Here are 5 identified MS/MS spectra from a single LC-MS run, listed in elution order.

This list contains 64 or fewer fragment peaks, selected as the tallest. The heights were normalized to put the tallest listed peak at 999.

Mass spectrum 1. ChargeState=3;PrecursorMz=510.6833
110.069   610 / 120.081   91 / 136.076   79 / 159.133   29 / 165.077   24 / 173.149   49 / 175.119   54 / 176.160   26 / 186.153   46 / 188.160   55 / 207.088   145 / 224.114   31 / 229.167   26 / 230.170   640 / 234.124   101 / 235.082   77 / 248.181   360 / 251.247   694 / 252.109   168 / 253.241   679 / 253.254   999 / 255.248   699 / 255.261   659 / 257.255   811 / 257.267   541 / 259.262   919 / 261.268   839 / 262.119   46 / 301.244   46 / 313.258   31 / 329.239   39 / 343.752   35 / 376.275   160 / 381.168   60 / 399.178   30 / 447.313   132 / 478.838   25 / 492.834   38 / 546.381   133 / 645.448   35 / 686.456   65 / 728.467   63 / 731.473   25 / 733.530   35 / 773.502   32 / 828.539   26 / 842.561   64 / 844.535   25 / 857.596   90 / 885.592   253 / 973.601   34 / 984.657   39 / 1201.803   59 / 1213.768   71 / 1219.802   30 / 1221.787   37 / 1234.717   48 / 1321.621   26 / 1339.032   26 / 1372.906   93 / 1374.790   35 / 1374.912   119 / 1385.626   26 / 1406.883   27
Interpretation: [+229.1629]-VK[+229.1629]AQVVAK[+229.1629] (very likely)
Mods: a TMT 6/10/11-plex tag on the N-terminus, a TMT 6/10/11-plex tag on K2 and a TMT 6/10/11-plex tag on K8
Precursor mass error: +0.5 ppm
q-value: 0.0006
Protein match: Reticulon-1 (MGAL_10B056661, A0A8B6EBK2)
Residues whose order the peaks leave open: none
Peak assignments:
110.069   610 <?> / 120.081   91 <?> / 136.076   79 <?> / 159.133   29 <?> / 165.077   24 <?> / 173.149   49 <?> / 175.119   54 <?> / 176.160   26 <?> / 186.153   46 <?> / 188.160   55 <?> / 207.088   145 <?> / 224.114   31 <?> / 229.167   26 <?> / 230.170   640 <whole tag> / 234.124   101 <?> / 235.082   77 <?> / 248.181   360 <?> / 251.247   694 <?> / 252.109   168 <?> / 253.241   679 <?> / 253.254   999 <?> / 255.248   699 <?> / 255.261   659 <?> / 257.255   811 <?> / 257.267   541 <?> / 259.262   919 <?> / 261.268   839 <?> / 262.119   46 <?> / 301.244   46 <a1+> / 313.258   31 <?> / 329.239   39 <b1+> / 343.752   35 <b2++> / 376.275   160 <y1+> / 381.168   60 <?> / 399.178   30 <?> / 447.313   132 <y2+> / 478.838   25 <?> / 492.834   38 <b5++> / 546.381   133 <y3+> / 645.448   35 <y4+> / 686.456   65 <?> / 728.467   63 <?> / 731.473   25 <?> / 733.530   35 <?> / 773.502   32 <y5+> / 828.539   26 <?> / 842.561   64 <?> / 844.535   25 <?> / 857.596   90 <a4+> / 885.592   253 <b4+> / 973.601   34 <?> / 984.657   39 <b5+> / 1201.803   59 <y7+> / 1213.768   71 <?> / 1219.802   30 <?> / 1221.787   37 <?> / 1234.717   48 <?> / 1321.621   26 <?> / 1339.032   26 <?> / 1372.906   93 <?> / 1374.790   35 <?> / 1374.912   119 <?> / 1385.626   26 <?> / 1406.883   27 <?>

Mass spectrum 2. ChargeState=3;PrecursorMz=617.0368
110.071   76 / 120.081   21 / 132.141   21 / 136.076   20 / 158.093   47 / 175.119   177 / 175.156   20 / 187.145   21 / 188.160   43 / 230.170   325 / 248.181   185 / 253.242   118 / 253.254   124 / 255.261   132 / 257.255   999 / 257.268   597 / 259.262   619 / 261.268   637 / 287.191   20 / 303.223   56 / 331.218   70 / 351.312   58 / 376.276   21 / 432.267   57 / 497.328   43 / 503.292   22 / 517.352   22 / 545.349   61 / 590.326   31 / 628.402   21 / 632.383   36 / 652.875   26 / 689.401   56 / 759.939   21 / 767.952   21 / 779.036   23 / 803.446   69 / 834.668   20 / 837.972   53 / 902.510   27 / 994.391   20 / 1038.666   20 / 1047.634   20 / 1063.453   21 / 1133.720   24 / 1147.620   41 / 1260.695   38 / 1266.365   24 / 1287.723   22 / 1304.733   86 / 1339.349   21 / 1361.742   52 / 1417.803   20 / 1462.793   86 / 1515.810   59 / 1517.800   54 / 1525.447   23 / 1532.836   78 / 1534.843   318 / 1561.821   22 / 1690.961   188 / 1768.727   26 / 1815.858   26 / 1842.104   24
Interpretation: [+229.1629]-TTLSGNVK[+229.1629]SSQLR (very likely)
Mods: a TMT 6/10/11-plex tag on the N-terminus and a TMT 6/10/11-plex tag on K8
Precursor mass error: +2.8 ppm
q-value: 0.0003
Protein match: Uncharacterized protein (MGAL_10B092382B, A0A8B6HP92)
Residues whose order the peaks leave open: S10-L12
Peak assignments:
110.071   76 <?> / 120.081   21 <?> / 132.141   21 <?> / 136.076   20 <?> / 158.093   47 <y1-NH3+> / 175.119   177 <y1+> / 175.156   20 <?> / 187.145   21 <?> / 188.160   43 <?> / 230.170   325 <whole tag> / 248.181   185 <?> / 253.242   118 <?> / 253.254   124 <?> / 255.261   132 <?> / 257.255   999 <?> / 257.268   597 <?> / 259.262   619 <?> / 261.268   637 <?> / 287.191   20 <?> / 303.223   56 <a1+> / 331.218   70 <b1+> / 351.312   58 <?> / 376.276   21 <?> / 432.267   57 <b2+> / 497.328   43 <?> / 503.292   22 <y4+> / 517.352   22 <a3+> / 545.349   61 <b3+> / 590.326   31 <y5+> / 628.402   21 <?> / 632.383   36 <b4+> / 652.875   26 <y10++> / 689.401   56 <b5+> / 759.939   21 <y12++> / 767.952   21 <?> / 779.036   23 <?> / 803.446   69 <b6+> / 834.668   20 <?> / 837.972   53 <?> / 902.510   27 <b7+> / 994.391   20 <?> / 1038.666   20 <?> / 1047.634   20 <?> / 1063.453   21 <?> / 1133.720   24 <?> / 1147.620   41 <?> / 1260.695   38 <?> / 1266.365   24 <?> / 1287.723   22 <y10-NH3+> / 1304.733   86 <y10+> / 1339.349   21 <?> / 1361.742   52 <?> / 1417.803   20 <?> / 1462.793   86 <?> / 1515.810   59 <?> / 1517.800   54 <?> / 1525.447   23 <?> / 1532.836   78 <?> / 1534.843   318 <?> / 1561.821   22 <?> / 1690.961   188 <?> / 1768.727   26 <?> / 1815.858   26 <?> / 1842.104   24 <?>

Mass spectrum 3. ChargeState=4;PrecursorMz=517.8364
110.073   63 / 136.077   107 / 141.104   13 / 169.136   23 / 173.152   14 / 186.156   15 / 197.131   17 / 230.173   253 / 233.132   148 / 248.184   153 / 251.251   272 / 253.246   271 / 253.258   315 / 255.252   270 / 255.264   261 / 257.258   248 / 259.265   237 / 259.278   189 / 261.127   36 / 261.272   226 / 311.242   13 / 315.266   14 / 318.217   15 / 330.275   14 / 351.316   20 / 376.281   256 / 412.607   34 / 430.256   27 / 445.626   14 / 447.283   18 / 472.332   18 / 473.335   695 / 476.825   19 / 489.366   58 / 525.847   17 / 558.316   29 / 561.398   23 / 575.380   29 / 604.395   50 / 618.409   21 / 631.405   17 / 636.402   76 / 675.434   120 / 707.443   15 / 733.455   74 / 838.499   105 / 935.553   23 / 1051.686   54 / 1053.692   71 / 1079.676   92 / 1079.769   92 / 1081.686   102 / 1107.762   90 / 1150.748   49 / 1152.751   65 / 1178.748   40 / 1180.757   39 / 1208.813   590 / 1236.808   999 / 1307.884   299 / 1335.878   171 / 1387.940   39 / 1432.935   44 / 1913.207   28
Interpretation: [+229.1629]-K[+229.1629]K[+229.1629]YEVPYPK[+229.1629] (very likely)
Mods: a TMT 6/10/11-plex tag on the N-terminus, a TMT 6/10/11-plex tag on K1, a TMT 6/10/11-plex tag on K2 and a TMT 6/10/11-plex tag on K9
Precursor mass error: +12.6 ppm
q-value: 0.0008
Protein match: Glutathione S-transferase 3, mitochondrial (MGAL_10B059647, A0A8B6H2G0)
Residues whose order the peaks leave open: K1-Y3
Peak assignments:
110.073   63 <?> / 136.077   107 <immonium Y> / 141.104   13 <?> / 169.136   23 <?> / 173.152   14 <?> / 186.156   15 <?> / 197.131   17 <?> / 230.173   253 <whole tag> / 233.132   148 <?> / 248.184   153 <?> / 251.251   272 <?> / 253.246   271 <?> / 253.258   315 <?> / 255.252   270 <?> / 255.264   261 <?> / 257.258   248 <?> / 259.265   237 <?> / 259.278   189 <?> / 261.127   36 <?> / 261.272   226 <?> / 311.242   13 <?> / 315.266   14 <?> / 318.217   15 <?> / 330.275   14 <?> / 351.316   20 <?> / 376.281   256 <y1+> / 412.607   34 <?> / 430.256   27 <?> / 445.626   14 <?> / 447.283   18 <?> / 472.332   18 <?> / 473.335   695 <y2+> / 476.825   19 <?> / 489.366   58 <?> / 525.847   17 <?> / 558.316   29 <?> / 561.398   23 <?> / 575.380   29 <?> / 604.395   50 <?> / 618.409   21 <?> / 631.405   17 <?> / 636.402   76 <y3+> / 675.434   120 <?> / 707.443   15 <?> / 733.455   74 <y4+> / 838.499   105 <?> / 935.553   23 <?> / 1051.686   54 <?> / 1053.692   71 <?> / 1079.676   92 <?> / 1079.769   92 <a3+> / 1081.686   102 <?> / 1107.762   90 <b3+> / 1150.748   49 <?> / 1152.751   65 <?> / 1178.748   40 <?> / 1180.757   39 <?> / 1208.813   590 <a4+> / 1236.808   999 <b4+> / 1307.884   299 <a5+> / 1335.878   171 <b5+> / 1387.940   39 <?> / 1432.935   44 <b6+> / 1913.207   28 <?>

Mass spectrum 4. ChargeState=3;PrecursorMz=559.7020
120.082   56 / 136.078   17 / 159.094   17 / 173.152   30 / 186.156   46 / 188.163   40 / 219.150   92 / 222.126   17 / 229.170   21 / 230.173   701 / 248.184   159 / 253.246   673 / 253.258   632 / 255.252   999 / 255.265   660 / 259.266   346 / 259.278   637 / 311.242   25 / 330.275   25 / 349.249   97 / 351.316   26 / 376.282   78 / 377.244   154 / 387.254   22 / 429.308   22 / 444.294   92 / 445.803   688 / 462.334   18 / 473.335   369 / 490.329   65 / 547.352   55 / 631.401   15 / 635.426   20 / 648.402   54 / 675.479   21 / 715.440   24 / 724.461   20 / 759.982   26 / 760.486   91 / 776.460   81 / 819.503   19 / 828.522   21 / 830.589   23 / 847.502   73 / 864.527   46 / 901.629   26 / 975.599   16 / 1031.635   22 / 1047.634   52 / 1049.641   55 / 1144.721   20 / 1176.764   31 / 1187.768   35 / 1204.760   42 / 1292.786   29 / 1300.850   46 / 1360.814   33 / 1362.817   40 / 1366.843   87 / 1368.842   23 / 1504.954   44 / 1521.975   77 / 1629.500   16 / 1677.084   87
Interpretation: [+229.1629]-FLGTQAK[+229.1629]PK[+229.1629] (very likely)
Mods: a TMT 6/10/11-plex tag on the N-terminus, a TMT 6/10/11-plex tag on K7 and a TMT 6/10/11-plex tag on K9
Precursor mass error: +14.8 ppm
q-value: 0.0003
Protein match: Small subunit ribosomal protein S9 (MGAL_10B036951, A0A8B6GKA0)
Residues whose order the peaks leave open: none
Peak assignments:
120.082   56 <immonium F> / 136.078   17 <?> / 159.094   17 <?> / 173.152   30 <?> / 186.156   46 <?> / 188.163   40 <?> / 219.150   92 <?> / 222.126   17 <?> / 229.170   21 <?> / 230.173   701 <whole tag> / 248.184   159 <?> / 253.246   673 <?> / 253.258   632 <?> / 255.252   999 <?> / 255.265   660 <?> / 259.266   346 <?> / 259.278   637 <?> / 311.242   25 <?> / 330.275   25 <?> / 349.249   97 <a1+> / 351.316   26 <?> / 376.282   78 <y1+> / 377.244   154 <b1+> / 387.254   22 <?> / 429.308   22 <?> / 444.294   92 <?> / 445.803   688 <?> / 462.334   18 <a2+> / 473.335   369 <y2+> / 490.329   65 <b2+> / 547.352   55 <b3+> / 631.401   15 <?> / 635.426   20 <?> / 648.402   54 <b4+> / 675.479   21 <?> / 715.440   24 <?> / 724.461   20 <?> / 759.982   26 <?> / 760.486   91 <?> / 776.460   81 <b5+> / 819.503   19 <a6+> / 828.522   21 <?> / 830.589   23 <y3+> / 847.502   73 <b6+> / 864.527   46 <?> / 901.629   26 <y4+> / 975.599   16 <?> / 1031.635   22 <?> / 1047.634   52 <?> / 1049.641   55 <?> / 1144.721   20 <?> / 1176.764   31 <a7+> / 1187.768   35 <y7+> / 1204.760   42 <b7+> / 1292.786   29 <?> / 1300.850   46 <y8+> / 1360.814   33 <?> / 1362.817   40 <?> / 1366.843   87 <?> / 1368.842   23 <?> / 1504.954   44 <?> / 1521.975   77 <?> / 1629.500   16 <?> / 1677.084   87 <p+>

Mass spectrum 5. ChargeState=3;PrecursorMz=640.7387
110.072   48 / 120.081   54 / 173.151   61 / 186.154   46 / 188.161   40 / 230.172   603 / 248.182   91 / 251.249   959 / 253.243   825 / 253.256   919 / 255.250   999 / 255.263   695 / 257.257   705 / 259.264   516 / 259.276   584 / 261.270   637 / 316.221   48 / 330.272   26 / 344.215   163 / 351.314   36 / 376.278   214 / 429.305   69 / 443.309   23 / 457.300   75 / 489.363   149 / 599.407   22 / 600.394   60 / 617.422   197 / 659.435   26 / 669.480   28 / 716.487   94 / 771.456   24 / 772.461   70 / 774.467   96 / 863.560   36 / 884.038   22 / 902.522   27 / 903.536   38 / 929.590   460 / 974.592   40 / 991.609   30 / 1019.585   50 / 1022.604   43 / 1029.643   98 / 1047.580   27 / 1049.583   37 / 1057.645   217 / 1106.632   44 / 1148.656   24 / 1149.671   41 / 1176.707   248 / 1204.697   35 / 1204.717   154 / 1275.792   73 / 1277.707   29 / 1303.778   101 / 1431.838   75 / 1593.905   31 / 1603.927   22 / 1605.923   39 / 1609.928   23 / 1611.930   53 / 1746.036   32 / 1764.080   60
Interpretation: [+229.1629]-NLK[+229.1629]DQFVQLK[+229.1629] (near certain)
Mods: a TMT 6/10/11-plex tag on the N-terminus, a TMT 6/10/11-plex tag on K3 and a TMT 6/10/11-plex tag on K10
Precursor mass error: +6.8 ppm
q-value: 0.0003
Protein match: EF-hand domain-containing protein (MGAL_10B079680, A0A8B6CJY1)
Residues whose order the peaks leave open: K3-D4
Peak assignments:
110.072   48 <?> / 120.081   54 <immonium F> / 173.151   61 <?> / 186.154   46 <?> / 188.161   40 <?> / 230.172   603 <whole tag> / 248.182   91 <?> / 251.249   959 <?> / 253.243   825 <?> / 253.256   919 <?> / 255.250   999 <?> / 255.263   695 <?> / 257.257   705 <?> / 259.264   516 <?> / 259.276   584 <?> / 261.270   637 <?> / 316.221   48 <a1+> / 330.272   26 <?> / 344.215   163 <b1+> / 351.314   36 <?> / 376.278   214 <y1+> / 429.305   69 <a2+> / 443.309   23 <?> / 457.300   75 <b2+> / 489.363   149 <y2+> / 599.407   22 <y3-H2O+> / 600.394   60 <y3-NH3+> / 617.422   197 <y3+> / 659.435   26 <?> / 669.480   28 <?> / 716.487   94 <y4+> / 771.456   24 <?> / 772.461   70 <?> / 774.467   96 <?> / 863.560   36 <y5+> / 884.038   22 <?> / 902.522   27 <?> / 903.536   38 <?> / 929.590   460 <b4+> / 974.592   40 <y6-NH3+> / 991.609   30 <?> / 1019.585   50 <?> / 1022.604   43 <?> / 1029.643   98 <?> / 1047.580   27 <?> / 1049.583   37 <?> / 1057.645   217 <b5+> / 1106.632   44 <?> / 1148.656   24 <?> / 1149.671   41 <?> / 1176.707   248 <?> / 1204.697   35 <?> / 1204.717   154 <b6+> / 1275.792   73 <a7+> / 1277.707   29 <?> / 1303.778   101 <b7+> / 1431.838   75 <b8+> / 1593.905   31 <?> / 1603.927   22 <?> / 1605.923   39 <?> / 1609.928   23 <?> / 1611.930   53 <?> / 1746.036   32 <?> / 1764.080   60 <?>

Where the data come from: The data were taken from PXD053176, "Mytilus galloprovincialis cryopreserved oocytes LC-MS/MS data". The biological source of the sample is Mytilus galloprovincialis. Sample conditions: material: oocytes; multiplexed conditions: seawater control, DMSO 1.5 M, ethylene glycol 1.5 M, each cryoprotectant with flash freezing or monitored slow freezing; fraction: 8. The proteins were cleaved with trypsin. The instrument was LTQ Orbitrap Elite.